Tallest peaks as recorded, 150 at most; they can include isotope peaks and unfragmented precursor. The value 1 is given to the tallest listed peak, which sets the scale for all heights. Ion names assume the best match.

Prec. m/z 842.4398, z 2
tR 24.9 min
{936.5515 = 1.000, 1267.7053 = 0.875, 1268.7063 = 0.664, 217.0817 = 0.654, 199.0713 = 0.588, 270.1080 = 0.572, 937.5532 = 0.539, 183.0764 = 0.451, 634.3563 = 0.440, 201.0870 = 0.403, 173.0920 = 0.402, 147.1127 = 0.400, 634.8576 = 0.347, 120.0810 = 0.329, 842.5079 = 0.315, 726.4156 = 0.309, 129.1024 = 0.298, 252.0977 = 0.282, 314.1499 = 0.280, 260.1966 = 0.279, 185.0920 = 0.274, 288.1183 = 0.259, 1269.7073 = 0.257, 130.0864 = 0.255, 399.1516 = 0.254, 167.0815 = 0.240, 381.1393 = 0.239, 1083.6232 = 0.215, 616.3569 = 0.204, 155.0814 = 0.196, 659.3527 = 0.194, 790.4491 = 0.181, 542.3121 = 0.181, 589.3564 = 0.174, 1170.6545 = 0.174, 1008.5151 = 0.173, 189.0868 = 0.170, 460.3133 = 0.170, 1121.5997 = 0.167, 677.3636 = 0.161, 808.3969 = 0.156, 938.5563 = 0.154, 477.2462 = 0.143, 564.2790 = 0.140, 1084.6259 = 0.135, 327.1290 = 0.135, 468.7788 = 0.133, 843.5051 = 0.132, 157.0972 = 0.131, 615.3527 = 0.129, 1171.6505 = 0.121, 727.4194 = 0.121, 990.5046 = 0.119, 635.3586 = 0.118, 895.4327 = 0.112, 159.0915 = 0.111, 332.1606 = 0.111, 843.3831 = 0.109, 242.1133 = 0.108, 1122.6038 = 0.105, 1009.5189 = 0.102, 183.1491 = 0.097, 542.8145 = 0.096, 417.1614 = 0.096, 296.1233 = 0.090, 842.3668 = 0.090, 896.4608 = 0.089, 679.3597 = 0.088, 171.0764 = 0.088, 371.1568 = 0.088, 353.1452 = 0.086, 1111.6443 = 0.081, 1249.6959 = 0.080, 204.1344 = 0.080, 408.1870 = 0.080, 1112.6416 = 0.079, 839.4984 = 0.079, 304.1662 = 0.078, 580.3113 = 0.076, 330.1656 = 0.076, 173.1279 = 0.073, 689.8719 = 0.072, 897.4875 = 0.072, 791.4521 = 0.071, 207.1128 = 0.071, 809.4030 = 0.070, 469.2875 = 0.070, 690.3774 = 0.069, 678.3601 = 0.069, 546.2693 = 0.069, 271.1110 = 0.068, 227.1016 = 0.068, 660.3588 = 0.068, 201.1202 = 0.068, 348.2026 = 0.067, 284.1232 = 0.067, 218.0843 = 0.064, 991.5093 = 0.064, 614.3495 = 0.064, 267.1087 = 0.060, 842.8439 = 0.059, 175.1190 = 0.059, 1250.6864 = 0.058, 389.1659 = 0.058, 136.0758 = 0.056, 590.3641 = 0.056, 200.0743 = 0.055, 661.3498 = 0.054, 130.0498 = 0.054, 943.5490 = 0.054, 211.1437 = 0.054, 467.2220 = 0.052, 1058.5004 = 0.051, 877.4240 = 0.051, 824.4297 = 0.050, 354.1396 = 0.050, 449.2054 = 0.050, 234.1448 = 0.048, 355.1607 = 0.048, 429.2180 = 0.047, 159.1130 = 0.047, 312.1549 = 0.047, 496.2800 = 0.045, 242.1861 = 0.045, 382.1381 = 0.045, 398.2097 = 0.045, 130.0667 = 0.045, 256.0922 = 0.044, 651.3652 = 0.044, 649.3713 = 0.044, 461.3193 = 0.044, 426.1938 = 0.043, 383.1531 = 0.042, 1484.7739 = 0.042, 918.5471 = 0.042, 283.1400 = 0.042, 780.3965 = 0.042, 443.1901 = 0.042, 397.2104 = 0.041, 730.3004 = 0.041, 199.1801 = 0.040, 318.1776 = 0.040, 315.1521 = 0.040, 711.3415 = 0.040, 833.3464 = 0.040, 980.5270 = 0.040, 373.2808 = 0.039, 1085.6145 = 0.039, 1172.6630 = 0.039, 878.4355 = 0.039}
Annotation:
m/z 936.55: y8
m/z 1267.71: y11
m/z 1268.71: y11+i
m/z 217.08: int. SE
m/z 199.07: int. SE-H2O
m/z 270.11: b3-H2O
m/z 937.55: y8+i
m/z 183.08: b2-H2O
m/z 634.36: y11^2
m/z 201.09: b2
m/z 173.09: a2
m/z 147.11: y1
m/z 634.86: y11^2+i
m/z 120.08: imm(F)
m/z 726.42: y6
m/z 129.10: y1-H2O
m/z 314.15: int. PSF-H2O
m/z 260.20: y2
m/z 185.09: int. PS
m/z 288.12: b3
m/z 1269.71: y11+2i
m/z 130.09: y1-NH3
m/z 399.15: b4-H2O
m/z 167.08: int. PS-H2O
m/z 1083.62: y9
m/z 542.31: y9^2
m/z 589.36: y5
m/z 1170.65: y10
m/z 189.09: int. SE-CO
m/z 460.31: y4
m/z 677.36: int. PLHESI
m/z 938.56: y8+2i
m/z 477.25: int. PLHE
m/z 564.28: int. PLHES
m/z 1084.63: y9+i
m/z 468.78: y8^2
m/z 157.10: int. PS-CO
m/z 1171.65: y10+i
m/z 727.42: y6+i
m/z 635.36: y11^2+2i
m/z 332.16: int. PSF
m/z 183.15: int. PL-CO
m/z 542.81: y9^2+i
m/z 417.16: b4
m/z 679.36: int. PSFPLH
m/z 1249.70: y11-H2O
m/z 839.50: y7
m/z 330.17: int. ESI
m/z 689.87: y12-H2O^2
m/z 690.38: y12-H2O^2+i
m/z 271.11: b3-H2O+i
m/z 227.10: int. EP
m/z 348.20: int. PLH
m/z 218.08: int. SE+i
m/z 267.11: int. HE
m/z 389.17: a4
m/z 590.36: y5+i
m/z 200.07: int. SE-H2O+i
m/z 211.14: int. PL
m/z 467.22: int. LHES
m/z 354.14: int. HES
m/z 312.15: int. ESI-H2O
m/z 242.19: y2-H2O
m/z 461.32: y4+i
m/z 918.55: y8-H2O
m/z 730.30: b7-H2O
m/z 315.15: int. PSF-H2O+i
m/z 373.28: y3
m/z 1172.66: y10+2i
First choice: EASEPSFPLHESILK
Chance of being right: 0.90
Mods: none; Elemental formula: C76H118N18O25; Explained intensity: 68%; Protein's organism: Mus musculus; Observed mass: 1682.865 Da; Cleavage: one end was not made by the enzyme

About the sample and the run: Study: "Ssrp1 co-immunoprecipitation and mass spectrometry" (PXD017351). The biological material was derived from Mus musculus. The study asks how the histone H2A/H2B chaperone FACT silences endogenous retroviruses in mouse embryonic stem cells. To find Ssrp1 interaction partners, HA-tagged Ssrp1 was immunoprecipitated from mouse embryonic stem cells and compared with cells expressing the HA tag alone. The digestion used trypsin. Instrument: Q Exactive; fragmentation: HCD.